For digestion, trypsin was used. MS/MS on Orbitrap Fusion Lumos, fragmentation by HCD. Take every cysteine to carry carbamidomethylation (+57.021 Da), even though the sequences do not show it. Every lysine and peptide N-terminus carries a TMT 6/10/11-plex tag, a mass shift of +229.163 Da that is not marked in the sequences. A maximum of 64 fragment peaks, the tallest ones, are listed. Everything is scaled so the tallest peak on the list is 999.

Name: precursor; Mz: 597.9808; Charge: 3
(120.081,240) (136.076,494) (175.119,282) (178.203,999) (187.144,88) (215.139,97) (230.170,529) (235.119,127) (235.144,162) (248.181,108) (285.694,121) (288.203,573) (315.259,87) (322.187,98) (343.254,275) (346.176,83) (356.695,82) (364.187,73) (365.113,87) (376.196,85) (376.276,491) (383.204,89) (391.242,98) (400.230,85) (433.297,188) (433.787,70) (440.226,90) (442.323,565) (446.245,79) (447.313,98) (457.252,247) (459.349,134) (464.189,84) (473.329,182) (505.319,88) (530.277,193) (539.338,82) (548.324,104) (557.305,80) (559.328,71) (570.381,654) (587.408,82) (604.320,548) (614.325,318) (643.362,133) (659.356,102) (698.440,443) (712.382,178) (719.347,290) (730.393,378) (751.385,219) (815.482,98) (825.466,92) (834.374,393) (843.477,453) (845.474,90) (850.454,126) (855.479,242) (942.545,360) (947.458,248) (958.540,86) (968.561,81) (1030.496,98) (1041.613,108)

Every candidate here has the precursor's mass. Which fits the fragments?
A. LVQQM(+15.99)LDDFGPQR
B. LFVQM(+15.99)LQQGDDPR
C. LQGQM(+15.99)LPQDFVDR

A; LVQQM(+15.99)LDDFGPQR.

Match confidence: 0.99
Peak annotations: y1 = 175.119, y3 = 400.230, y4 = 457.252, y5 = 604.320, y6 = 719.347, y7 = 834.374, y8 = 947.458, b1 = 343.254, b2 = 442.323, b3 = 570.381, b4 = 698.440, b5 = 845.474, y3-17 = 383.204, y4-17 = 440.226, y9-64 = 1030.496, a1 = 315.259, imm. F = 120.081, whole tag = 230.170